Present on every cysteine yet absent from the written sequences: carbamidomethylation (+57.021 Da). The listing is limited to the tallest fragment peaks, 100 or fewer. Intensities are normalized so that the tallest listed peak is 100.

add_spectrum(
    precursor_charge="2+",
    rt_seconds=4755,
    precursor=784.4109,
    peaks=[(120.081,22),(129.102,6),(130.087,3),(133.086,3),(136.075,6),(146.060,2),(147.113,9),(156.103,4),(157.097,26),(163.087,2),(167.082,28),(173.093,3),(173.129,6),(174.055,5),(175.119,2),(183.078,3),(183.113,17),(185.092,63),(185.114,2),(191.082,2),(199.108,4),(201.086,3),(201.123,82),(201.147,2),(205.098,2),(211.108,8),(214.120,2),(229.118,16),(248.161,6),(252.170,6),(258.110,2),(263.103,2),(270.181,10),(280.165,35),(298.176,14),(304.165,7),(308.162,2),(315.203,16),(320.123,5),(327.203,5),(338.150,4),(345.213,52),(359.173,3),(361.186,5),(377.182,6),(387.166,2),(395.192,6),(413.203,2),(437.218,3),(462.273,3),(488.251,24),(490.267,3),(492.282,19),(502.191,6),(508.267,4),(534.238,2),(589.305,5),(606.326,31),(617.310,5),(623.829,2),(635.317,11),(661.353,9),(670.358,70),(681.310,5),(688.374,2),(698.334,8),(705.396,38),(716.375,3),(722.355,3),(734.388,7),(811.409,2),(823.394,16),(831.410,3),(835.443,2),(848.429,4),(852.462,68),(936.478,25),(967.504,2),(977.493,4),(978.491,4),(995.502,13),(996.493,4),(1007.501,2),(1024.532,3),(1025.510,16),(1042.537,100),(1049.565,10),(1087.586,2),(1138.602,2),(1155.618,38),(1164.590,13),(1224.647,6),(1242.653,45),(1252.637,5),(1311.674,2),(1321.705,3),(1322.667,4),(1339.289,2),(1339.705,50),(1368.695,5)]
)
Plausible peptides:
#1 EVPSIW(kyn)FVNFPTK: 90%
Calculated monoisotopic mass: 1566.8082 Da
Bonds covered: 11 of 12
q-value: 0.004
Protein: DNA, SC005 (AO090005000386, Q2USK9)
Peaks accounted for: imm F = 120.081, y1-H2O = 129.102, y1-NH3 = 130.087, y1 = 147.113, internal PS-CO = 157.097, internal PS-H2O = 167.082, internal PS = 185.092, internal PT = 199.108, a2 = 201.123, b2-H2O = 211.108, internal VN = 214.120, b2 = 229.118, y2 = 248.161, a3 = 298.176, internal IW(kyn) = 304.165, b3-H2O = 308.162, y3-H2O = 327.203, internal W(kyn)F = 338.150, y3 = 345.213, internal NFP = 359.173, internal FVN = 361.186, b4-H2O = 395.192, b4 = 413.203, internal W(kyn)FV = 437.218, internal PSIW(kyn) = 488.251, y4 = 492.282, y5-NH3 = 589.305, y5 = 606.326, internal PSIW(kyn)F = 635.317, y11-H2O++ = 661.353, y11++ = 670.358, y6-NH3 = 688.374, y6 = 705.396, internal PSIW(kyn)FV = 734.388, y7-NH3 = 835.443, y7 = 852.462, y8-H2O = 1024.532, y8-NH3 = 1025.510, y8 = 1042.537, y9-NH3 = 1138.602, y9 = 1155.618, y10-H2O = 1224.647, y10 = 1242.653, y11-H2O = 1321.705, y11-NH3 = 1322.667, y11 = 1339.705

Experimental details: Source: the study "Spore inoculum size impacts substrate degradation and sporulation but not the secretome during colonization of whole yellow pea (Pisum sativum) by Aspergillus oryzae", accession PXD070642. The study's record names Lathyrus oleraceus and Aspergillus oryzae RIB40. The sample: material: aqueous extract of colonized pea; time: 7 days; medium: whole yellow pea (solid-state fermentation). Digest: trypsin. The mass spectrometer used for acquisition was Orbitrap Exploris 480.